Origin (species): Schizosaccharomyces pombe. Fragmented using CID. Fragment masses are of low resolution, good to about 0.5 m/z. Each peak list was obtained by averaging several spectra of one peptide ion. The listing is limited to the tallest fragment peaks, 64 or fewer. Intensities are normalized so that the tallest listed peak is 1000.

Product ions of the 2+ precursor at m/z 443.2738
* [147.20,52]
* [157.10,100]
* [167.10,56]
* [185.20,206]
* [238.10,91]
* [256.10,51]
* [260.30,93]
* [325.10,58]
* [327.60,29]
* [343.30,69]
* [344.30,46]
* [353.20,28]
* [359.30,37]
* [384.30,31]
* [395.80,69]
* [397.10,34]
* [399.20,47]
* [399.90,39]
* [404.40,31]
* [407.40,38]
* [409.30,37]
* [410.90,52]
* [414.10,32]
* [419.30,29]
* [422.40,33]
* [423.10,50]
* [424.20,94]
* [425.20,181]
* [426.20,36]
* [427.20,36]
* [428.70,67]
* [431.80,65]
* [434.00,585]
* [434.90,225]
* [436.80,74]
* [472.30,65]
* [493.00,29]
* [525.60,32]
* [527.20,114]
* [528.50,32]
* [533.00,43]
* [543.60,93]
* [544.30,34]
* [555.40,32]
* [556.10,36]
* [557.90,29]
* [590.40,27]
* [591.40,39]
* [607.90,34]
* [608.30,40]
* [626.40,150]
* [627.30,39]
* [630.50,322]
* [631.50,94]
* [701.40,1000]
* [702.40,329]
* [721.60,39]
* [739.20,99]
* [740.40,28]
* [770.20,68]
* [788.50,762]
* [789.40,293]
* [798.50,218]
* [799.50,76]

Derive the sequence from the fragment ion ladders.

With a charge of 2+, the precursor at m/z 443.2738 amounts to 884.533 Da as a neutral molecule.

The y ions, taken from the C-terminus, build up from water plus a proton (19.018):
y1 147.20: +128.18 = K/Q
y2 260.30: +113.10 = L/I
y3 359.30: +99.00 = V
y5 543.60: +184.30 = a gap consistent with A + L/I, or P + S
y6 630.50: +86.90 = S
y7 701.40: +70.90 = A
y8 788.50: +87.10 = S
End of the y ladder to MH+: 97.04 = P

The b series goes from the N-terminus, and its starting value is a proton (1.007):
b2 185.20: +184.19 = a gap consistent with A + L/I, or P + S
b3 256.10: +70.90 = A
b4 343.30: +87.20 = S
b6 527.20: +183.90 = a gap consistent with A + L/I, or P + S
b7 626.40: +99.20 = V
Remaining mass between the last b ion and MH+ - H2O: 241.13 = a gap consistent with K/Q + L/I

Combined: PSAS[gap 183.90]VL(K/Q). These steps give only the mass of each gap. Any L could be I.

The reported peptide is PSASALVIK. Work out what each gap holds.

183.90: AL, 184.121 by calculation
The whole peptide comes to 884.533 Da, against 884.533 measured.

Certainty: very high
Annotated peaks: y1 at 147.20, a2 at 157.10, b2-H2O at 167.10, b2 at 185.20, b3-H2O at 238.10, b3 at 256.10, y2 at 260.30, b4 at 343.30, y3 at 359.30, prec-H2O^2 at 434.00, b6 at 527.20, y5 at 543.60, b7-H2O at 608.30, b7 at 626.40, b7 iso1 at 627.30, y6 at 630.50, y6 iso1 at 631.50, y7 at 701.40, y7 iso1 at 702.40, b8-H2O at 721.60, y8 at 788.50, y8 iso1 at 789.40